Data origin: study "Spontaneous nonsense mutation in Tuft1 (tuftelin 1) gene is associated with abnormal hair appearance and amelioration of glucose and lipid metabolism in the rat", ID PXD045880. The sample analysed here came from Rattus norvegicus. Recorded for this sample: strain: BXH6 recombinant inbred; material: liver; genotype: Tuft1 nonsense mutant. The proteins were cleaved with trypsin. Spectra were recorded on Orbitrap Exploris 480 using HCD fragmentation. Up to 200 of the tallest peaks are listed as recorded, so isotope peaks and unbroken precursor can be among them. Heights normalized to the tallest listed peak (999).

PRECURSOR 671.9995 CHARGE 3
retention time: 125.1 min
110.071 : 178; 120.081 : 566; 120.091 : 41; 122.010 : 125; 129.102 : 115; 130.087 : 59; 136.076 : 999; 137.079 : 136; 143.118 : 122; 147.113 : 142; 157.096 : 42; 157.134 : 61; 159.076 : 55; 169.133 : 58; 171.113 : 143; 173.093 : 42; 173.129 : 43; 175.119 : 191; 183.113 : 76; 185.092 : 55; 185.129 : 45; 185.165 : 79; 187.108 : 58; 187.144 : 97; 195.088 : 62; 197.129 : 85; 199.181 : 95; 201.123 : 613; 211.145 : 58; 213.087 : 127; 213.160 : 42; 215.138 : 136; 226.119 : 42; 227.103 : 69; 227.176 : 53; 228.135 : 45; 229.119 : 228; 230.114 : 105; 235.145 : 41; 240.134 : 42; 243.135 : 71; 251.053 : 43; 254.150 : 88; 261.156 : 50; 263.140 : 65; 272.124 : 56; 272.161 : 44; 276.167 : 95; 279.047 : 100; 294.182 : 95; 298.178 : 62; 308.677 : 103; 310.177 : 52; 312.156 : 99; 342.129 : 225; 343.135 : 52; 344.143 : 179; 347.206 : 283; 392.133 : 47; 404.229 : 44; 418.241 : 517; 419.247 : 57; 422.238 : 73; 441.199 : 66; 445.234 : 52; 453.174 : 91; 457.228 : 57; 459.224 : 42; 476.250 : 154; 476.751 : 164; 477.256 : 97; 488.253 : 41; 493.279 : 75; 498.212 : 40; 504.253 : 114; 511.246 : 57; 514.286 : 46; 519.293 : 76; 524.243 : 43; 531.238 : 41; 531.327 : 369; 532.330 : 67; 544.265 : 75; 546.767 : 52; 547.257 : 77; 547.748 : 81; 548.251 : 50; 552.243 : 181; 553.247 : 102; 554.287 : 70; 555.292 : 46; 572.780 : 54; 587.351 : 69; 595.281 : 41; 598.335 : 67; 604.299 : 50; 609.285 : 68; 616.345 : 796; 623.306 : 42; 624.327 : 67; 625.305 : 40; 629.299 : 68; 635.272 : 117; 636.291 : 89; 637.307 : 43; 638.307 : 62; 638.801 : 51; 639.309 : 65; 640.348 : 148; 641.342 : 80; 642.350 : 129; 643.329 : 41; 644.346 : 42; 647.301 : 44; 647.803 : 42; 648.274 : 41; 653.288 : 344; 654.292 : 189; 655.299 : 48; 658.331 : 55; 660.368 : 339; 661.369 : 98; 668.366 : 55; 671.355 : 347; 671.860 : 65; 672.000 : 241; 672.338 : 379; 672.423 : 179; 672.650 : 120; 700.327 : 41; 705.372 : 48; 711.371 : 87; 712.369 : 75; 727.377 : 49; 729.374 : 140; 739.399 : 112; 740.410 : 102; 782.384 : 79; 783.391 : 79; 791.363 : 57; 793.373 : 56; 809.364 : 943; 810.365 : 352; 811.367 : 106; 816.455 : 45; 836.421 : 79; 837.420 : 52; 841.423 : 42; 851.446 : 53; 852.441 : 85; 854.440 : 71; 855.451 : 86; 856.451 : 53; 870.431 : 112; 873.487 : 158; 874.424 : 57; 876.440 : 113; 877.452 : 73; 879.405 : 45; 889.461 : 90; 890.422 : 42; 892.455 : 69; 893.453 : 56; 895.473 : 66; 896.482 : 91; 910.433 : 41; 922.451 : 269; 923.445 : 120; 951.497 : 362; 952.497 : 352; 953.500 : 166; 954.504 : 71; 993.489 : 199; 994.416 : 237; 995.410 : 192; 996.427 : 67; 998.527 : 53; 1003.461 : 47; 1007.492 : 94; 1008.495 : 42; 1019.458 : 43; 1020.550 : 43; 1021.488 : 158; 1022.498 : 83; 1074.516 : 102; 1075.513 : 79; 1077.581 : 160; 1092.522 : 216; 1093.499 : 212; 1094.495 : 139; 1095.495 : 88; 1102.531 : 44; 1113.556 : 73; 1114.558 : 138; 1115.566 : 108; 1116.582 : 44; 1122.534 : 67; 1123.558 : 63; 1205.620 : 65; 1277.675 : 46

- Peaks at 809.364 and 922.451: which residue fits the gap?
  The step is 113.087; leucine or isoleucine (L/I) has residue mass 113.084 and matches it.

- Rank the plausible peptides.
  {"VATLEQSYEALC[Methylthio]ELAATR": "90%"}

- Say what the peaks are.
  136.076 is Imm-Y; 137.079 is Imm-Y 13C; 143.118 is a2; 171.113 is b2; 175.119 is y1; 254.150 is b3-18; 272.161 is b3; 276.167 is y2; 347.206 is y3; 392.133 is LC[Methylthio]E internal; 418.241 is y4; 419.247 is y4 13C; 514.286 is b5; 531.327 is y5; 532.330 is y5 13C; 624.327 is b6-18; 642.350 is b6; 660.368 is y6; 661.369 is y6 13C; 711.371 is b7-18; 712.369 is b7-18 13C; 729.374 is b7; 791.363 is y7-18; 809.364 is y7; 810.365 is y7 13C; 811.367 is y7 13C2; 874.424 is b8-18; 892.455 is b8; 893.453 is b8 13C; 922.451 is y8; 993.489 is y9; 1003.461 is b9-18; 1007.492 is parent^2; 1021.488 is b9; 1022.498 is b9 13C; 1074.516 is b10-18; 1075.513 is b10-18 13C; 1092.522 is b10; 1122.534 is y10; 1205.620 is b11

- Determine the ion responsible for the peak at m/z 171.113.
  Peak m/z 171.113 -> b2: the first 2 residues (VA), charge 1+.

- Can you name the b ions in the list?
  b2, b3, b5, b6, b7, b8, b9, b10 and b11.

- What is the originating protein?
  Spectrin beta chain, non-erythrocytic 2 (Sptbn2, Q9QWN8), residues 616 to 633.